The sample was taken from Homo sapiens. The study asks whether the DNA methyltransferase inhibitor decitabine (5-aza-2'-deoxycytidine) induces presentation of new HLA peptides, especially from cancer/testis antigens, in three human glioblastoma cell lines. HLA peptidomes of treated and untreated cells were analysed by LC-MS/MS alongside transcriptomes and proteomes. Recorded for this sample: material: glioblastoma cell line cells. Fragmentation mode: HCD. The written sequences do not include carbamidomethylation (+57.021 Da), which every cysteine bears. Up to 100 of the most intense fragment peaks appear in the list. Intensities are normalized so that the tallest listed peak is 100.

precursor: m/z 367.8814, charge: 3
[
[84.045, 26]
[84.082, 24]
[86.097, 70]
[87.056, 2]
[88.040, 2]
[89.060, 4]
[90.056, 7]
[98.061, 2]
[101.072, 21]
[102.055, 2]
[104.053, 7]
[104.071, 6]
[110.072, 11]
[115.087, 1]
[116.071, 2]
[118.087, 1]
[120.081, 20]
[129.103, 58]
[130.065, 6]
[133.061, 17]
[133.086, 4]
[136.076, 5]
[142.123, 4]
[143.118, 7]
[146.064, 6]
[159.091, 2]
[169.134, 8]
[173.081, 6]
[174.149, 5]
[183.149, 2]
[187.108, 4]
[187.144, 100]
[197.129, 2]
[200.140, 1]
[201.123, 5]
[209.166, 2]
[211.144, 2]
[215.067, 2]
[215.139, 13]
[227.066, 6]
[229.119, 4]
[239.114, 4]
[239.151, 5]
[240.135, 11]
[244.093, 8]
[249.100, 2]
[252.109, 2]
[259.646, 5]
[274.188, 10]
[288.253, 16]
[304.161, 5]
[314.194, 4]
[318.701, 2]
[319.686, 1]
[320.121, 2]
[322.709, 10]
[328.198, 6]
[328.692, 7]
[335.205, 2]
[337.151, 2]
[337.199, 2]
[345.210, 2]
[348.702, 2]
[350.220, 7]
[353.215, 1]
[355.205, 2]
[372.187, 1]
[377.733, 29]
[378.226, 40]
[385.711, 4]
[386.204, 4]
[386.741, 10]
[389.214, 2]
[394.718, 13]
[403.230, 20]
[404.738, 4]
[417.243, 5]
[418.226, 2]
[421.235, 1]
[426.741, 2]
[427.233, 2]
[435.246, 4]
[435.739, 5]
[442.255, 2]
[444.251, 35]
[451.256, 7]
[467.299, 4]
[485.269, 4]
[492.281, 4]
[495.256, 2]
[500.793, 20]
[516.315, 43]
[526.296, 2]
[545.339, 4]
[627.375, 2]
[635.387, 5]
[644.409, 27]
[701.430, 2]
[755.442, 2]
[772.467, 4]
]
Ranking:
  TLDQKIERV, 80%
  TIDQKIVER, 15%
More than one sequence is compatible with the scan.
Observed mass: 1100.622 Da
Peak labels (best match): 118.087 is y1, 274.188 is y2, 403.230 is y3, 516.315 is y4, 644.409 is y5, 322.709 is y5^2+, 772.467 is y6, 386.741 is y6^2+, 444.251 is y7^2+, 500.793 is y8^2+, 215.139 is b2, 386.204 is y3-NH3, 314.194 is y5-NH3^2+, 755.442 is y6-NH3, 377.733 is y6-H2O^2+, 378.226 is y6-NH3^2+, 435.246 is y7-H2O^2+, 435.739 is y7-NH3^2+, 492.281 is y8-NH3^2+, 197.129 is b2-H2O, 187.144 is a2, 201.123 is LD-CO internal, 229.119 is LD internal, 244.093 is DQ internal, 372.187 is DQK internal, 485.269 is LDQK internal, 84.045 is immonium E-H2O, 84.082 is immonium K-NH3, 86.097 is immonium L/I, 88.040 is immonium D, 101.072 is immonium Q, 102.055 is immonium E